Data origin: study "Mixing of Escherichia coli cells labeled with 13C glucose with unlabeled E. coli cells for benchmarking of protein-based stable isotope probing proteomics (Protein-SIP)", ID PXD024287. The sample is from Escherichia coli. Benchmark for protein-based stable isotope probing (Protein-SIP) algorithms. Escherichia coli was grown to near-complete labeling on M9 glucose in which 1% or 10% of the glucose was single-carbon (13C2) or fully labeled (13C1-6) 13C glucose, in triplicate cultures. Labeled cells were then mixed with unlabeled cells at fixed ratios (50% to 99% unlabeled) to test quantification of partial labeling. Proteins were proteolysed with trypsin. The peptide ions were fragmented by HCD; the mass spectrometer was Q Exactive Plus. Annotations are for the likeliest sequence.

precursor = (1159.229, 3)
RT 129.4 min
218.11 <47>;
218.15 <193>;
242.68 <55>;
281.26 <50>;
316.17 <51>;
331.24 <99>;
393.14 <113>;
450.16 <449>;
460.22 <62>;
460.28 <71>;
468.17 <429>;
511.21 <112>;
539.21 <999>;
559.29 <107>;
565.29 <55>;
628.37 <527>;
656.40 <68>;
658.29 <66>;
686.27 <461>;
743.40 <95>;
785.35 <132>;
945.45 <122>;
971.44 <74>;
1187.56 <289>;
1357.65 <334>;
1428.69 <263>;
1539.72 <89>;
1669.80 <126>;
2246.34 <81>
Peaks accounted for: b6 = 539.21, y6 = 628.37, b7 = 686.27, b5-H2O = 450.16, b5 = 468.17, y13 = 1357.65, y11 = 1187.56, y14 = 1428.69, y2 = 218.15, b8 = 785.35, y9 = 945.45, b4-H2O = 393.14, a6 = 511.21, internal-PSGAFV = 559.29, y3 = 331.24, y7 = 743.40, y15-NH3 = 1539.72, b9 = 971.44, y4 = 460.28, internal-PSGAF = 460.22
Sequence: (pyro)-QDPSGAFVWTTYAALQSLQAGLNQSDDPAEIAK (0.90)
PTMs: cyclisation to pyroglutamate on the N-terminus
Explained intensity: 89%
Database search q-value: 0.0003
Observed mass: 3474.665 Da